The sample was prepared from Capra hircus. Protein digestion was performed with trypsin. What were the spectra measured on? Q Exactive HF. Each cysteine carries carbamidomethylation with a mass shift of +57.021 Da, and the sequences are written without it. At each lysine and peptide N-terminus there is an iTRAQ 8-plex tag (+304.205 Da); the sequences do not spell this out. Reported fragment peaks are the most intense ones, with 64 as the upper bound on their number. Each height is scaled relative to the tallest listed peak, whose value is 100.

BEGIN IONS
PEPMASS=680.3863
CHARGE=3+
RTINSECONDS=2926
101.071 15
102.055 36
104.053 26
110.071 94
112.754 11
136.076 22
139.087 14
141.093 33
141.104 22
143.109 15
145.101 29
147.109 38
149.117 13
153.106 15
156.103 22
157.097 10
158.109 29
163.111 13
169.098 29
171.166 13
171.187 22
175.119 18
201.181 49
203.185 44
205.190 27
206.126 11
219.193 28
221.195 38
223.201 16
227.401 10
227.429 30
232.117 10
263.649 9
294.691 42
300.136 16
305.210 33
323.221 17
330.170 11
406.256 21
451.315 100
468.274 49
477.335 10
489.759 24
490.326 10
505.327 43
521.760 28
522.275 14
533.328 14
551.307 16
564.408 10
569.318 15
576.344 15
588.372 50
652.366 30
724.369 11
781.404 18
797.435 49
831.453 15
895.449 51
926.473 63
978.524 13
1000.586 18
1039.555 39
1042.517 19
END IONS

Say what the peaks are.
102.055: E immonium | 104.053: M immonium | 110.071: H immonium | 136.076: Y immonium | 294.691: y2^2+ | 300.136: internal-PAM | 305.210: intact tag | 451.315: y1 | 468.274: b1 | 551.307: b2-18 | 569.318: b2 | 588.372: y2 | 797.435: b4 | 926.473: b5 | 1000.586: y6 | 1039.555: b6

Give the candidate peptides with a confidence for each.
YTLDELPAMLHK, near certain, 99%

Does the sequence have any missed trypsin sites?
None were missed.

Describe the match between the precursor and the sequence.
Using the theoretical m/z of 680.3867, one obtains an error of -0.6 ppm.

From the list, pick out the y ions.
y1, y2 and y6.